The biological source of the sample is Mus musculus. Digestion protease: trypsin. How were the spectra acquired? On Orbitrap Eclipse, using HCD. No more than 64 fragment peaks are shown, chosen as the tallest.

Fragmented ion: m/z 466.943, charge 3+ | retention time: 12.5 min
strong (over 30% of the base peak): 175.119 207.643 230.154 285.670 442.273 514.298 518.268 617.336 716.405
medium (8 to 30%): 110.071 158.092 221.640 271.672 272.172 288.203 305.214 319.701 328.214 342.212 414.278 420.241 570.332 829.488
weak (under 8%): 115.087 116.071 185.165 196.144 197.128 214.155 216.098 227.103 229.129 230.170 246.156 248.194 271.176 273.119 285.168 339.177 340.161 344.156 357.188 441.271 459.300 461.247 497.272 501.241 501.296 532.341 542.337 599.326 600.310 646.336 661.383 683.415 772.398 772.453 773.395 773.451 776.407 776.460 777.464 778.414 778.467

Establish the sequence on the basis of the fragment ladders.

Precursor record: m/z 466.943 | charge 3+ | neutral mass 1397.807 Da.

Series: y; read from: C-terminus; start: water plus a proton (19.018):
y1 175.119: +156.101 = R
y2 246.156: +71.037 = A
y4 461.247: +215.091 = a mass that would fit N + T, or Q + S
y5 518.268: +57.021 = G
y6 617.336: +99.068 = V
y7 716.405: +99.069 = V
y8 829.488: +113.083 = L/I
Last y -> MH+ (whole peptide): 569.33 = a mass that would fit H + Q, after taking off the terminal +304.21

Series: b; read from: N-terminus; start: a proton (1.007):
b1 442.273: +441.266 = H with the terminal +304.21
b2 570.332: +128.059 = Q
b3 683.415: +113.083 = L/I

These steps get as far as [+304.2071]-HQLVVG(215.091 Da)AR, leaving the gaps open. L stands for leucine or isoleucine, which have the same mass.

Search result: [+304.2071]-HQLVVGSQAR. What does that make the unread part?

- SQ: calculated 215.091, observed 215.091
Whole peptide: calculated 1397.806 Da, measured 1397.807.

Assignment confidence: firm, 99%
Ion assignments:
m/z 175.119: y1+
m/z 246.156: y2+
m/z 461.247: y4+
m/z 518.268: y5+
m/z 617.336: y6+
m/z 716.405: y7+
m/z 829.488: y8+
m/z 442.273: b1+
m/z 221.640: b1++
m/z 570.332: b2+
m/z 285.670: b2++
m/z 683.415: b3+
m/z 342.212: b3++
m/z 158.092: y1-NH3+
m/z 229.129: y2-NH3+
m/z 357.188: y3-NH3+
m/z 501.241: y5-NH3+
m/z 599.326: y6-H2O+
m/z 600.310: y6-NH3+
m/z 414.278: a1+
m/z 542.337: a2+
m/z 216.098: internal SQ
m/z 273.119: internal GSQ
m/z 344.156: internal GSQA
m/z 110.071: imm(H)
m/z 305.214: whole tag